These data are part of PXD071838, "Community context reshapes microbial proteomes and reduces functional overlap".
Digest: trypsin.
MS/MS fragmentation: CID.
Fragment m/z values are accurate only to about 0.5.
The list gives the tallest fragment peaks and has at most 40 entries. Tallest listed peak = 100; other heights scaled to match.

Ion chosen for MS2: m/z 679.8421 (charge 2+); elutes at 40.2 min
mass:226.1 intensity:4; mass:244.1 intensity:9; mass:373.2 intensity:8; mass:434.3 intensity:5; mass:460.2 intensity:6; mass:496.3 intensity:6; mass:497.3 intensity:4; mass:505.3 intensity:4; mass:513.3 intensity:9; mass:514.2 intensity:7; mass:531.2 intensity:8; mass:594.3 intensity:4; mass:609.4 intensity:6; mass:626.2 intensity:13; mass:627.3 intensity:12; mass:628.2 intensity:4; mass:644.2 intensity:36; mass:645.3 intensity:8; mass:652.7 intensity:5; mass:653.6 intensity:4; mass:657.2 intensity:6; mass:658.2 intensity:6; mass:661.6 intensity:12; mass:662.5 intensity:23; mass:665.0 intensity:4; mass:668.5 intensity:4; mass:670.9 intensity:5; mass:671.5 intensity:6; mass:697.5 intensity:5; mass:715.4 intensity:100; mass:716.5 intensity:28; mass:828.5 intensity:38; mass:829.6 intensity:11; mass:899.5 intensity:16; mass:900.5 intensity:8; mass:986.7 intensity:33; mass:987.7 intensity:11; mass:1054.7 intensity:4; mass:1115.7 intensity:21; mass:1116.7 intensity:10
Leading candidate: NEESALPLAEGTK, 99%
Modifications: none | Error: -2.1 ppm | Explained intensity: 78% | Bond coverage: 8 of 12 | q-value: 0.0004 | Source protein: Beta-glucosidase (SAMN02745229_00661, A0A1M5TY94) | Neutral mass: 1357.670 Da | Order not shown by the fragments: N1-E2, P7-L8, G11-K13
Explained peaks: b2-H2O = 226.1, b2 = 244.1, b3 = 373.2, y4 = 434.3, b4 = 460.2, y5 = 505.3, b5-H2O = 513.3, b5 = 531.2, b6-H2O = 626.2, b6 = 644.2, b6 iso1 = 645.3, prec-H2O²⁺ = 670.9, y7-H2O = 697.5, y7 = 715.4, y7 iso1 = 716.5, y8 = 828.5, y8 iso1 = 829.6, y9 = 899.5, y9 iso1 = 900.5, y10 = 986.7, y10 iso1 = 987.7, b10 = 1054.7, y11 = 1115.7, y11 iso1 = 1116.7